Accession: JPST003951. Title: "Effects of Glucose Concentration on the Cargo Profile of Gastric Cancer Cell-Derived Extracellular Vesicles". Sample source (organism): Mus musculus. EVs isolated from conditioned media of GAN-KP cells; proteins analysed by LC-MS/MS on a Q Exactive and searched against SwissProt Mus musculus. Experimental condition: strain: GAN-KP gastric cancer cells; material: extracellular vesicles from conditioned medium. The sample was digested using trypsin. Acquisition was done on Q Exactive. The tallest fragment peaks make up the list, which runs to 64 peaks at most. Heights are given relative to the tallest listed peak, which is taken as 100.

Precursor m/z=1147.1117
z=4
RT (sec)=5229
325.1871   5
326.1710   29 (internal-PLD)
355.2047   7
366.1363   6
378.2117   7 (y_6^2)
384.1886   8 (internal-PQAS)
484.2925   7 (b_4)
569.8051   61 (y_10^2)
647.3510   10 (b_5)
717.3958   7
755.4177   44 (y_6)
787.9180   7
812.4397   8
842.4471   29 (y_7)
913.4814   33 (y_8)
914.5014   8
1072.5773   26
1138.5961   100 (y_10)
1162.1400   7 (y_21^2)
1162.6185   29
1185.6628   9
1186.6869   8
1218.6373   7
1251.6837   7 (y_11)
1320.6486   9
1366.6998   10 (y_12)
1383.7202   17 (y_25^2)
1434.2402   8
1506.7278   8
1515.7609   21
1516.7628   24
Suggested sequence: VVVWYLQNC(cam)LANLFVGAWEPRPEGPLPLDIPQASPQQVQR, probable
Calculated monoisotopic mass: 4584.3740 Da; Error: +9.5 ppm; Share of listed intensity explained: 65%; Bond coverage: 10 of 39; Protein: 2-hydroxyacyl-CoA lyase 2 (Ilvbl, Q8BU33); Location: 236-275; Organism: Mus musculus; Neutral mass: 4584.418 Da; Order taken from the database: V1-W4, L6-V15, G16-E19, P20-L28, P31-Q32, P35-R40